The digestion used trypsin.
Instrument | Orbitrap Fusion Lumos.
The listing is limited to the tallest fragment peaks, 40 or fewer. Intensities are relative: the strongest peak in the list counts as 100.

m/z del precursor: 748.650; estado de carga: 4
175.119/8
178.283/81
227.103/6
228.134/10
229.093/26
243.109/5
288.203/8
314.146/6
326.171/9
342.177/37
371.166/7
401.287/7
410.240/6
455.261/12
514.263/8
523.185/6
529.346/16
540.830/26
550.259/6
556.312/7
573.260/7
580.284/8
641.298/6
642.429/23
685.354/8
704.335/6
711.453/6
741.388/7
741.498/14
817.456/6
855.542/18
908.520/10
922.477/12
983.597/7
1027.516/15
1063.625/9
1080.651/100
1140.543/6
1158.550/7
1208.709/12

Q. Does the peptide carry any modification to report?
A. Nope.

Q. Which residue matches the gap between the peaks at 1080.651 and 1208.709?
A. It works out to 128.058, which fits glutamine (Q) (residue mass 128.059).

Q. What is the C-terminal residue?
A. Arginine (R).

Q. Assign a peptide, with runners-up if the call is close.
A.
  NNILSQASQAMLAQANQQPQNVLQLLR - confident, 99%

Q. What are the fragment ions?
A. 1080.65 = y9 | 342.18 = b3 | 229.09 = b2 | 540.83 = y9²⁺ | 642.43 = y5 | 855.54 = y7 | 529.35 = y4 | 1027.52 = b10 | 741.50 = y6 | 1208.71 = y10 | 455.26 = b4 | 228.13 = internal NI | 1063.63 = y9-NH3 | 288.20 = y2 | 175.12 = y1 | 401.29 = y3 | 741.39 = b7 | 371.17 = internal NQQ | 1158.55 = b11 | 983.60 = y8 | 314.15 = internal QAN | 1140.54 = b11-H2O | 243.11 = internal NQ

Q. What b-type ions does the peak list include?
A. b2, b3, b4, b7, b10 and b11.